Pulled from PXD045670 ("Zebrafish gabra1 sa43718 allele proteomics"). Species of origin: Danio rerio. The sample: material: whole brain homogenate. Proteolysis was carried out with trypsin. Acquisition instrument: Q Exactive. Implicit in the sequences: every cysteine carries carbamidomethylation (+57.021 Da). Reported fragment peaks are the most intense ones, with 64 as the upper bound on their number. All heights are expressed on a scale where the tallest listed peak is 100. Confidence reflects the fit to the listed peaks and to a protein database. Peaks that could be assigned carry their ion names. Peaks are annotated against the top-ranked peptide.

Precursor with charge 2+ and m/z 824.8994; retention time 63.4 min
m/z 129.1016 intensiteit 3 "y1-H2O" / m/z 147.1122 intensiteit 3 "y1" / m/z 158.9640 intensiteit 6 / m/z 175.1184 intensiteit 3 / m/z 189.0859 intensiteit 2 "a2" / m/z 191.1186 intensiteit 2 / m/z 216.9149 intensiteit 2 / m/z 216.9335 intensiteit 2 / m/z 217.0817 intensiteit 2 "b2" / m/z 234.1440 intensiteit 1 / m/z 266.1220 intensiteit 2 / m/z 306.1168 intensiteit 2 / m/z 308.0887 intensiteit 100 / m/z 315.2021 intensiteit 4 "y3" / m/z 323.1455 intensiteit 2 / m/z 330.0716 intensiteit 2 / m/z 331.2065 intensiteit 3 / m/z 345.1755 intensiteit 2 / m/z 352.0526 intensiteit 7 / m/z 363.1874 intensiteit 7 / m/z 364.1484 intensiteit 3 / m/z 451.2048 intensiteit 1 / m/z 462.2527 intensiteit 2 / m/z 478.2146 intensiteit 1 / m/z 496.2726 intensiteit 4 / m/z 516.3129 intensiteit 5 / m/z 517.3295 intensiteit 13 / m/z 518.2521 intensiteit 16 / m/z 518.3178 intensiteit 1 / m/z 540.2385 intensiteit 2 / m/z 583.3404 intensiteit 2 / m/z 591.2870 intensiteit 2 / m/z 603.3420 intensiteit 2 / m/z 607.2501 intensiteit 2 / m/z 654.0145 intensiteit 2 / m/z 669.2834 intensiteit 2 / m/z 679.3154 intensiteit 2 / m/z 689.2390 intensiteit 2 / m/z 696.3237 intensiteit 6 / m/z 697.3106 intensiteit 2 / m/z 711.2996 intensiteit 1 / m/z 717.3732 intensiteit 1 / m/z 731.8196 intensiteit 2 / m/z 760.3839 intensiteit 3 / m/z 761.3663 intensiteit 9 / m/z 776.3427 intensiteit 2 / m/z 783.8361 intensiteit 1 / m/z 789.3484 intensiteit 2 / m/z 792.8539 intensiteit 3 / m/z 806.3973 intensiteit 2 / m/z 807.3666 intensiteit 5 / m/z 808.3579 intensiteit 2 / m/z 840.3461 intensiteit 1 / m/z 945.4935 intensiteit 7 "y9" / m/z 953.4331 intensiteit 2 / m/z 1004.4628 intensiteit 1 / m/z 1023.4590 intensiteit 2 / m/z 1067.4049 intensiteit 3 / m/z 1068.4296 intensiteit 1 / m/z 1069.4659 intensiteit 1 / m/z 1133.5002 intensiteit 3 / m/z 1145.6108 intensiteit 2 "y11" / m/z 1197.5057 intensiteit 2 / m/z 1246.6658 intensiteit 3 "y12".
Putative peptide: SEGETTVADQSTKPAK
Estimated confidence: probable
Mods: none; Elemental formula: C67H113N19O29; Error: -6.6 ppm; Intensity explained: 9%; Cleavages seen: 6 of 15; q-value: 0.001; Species: Danio rerio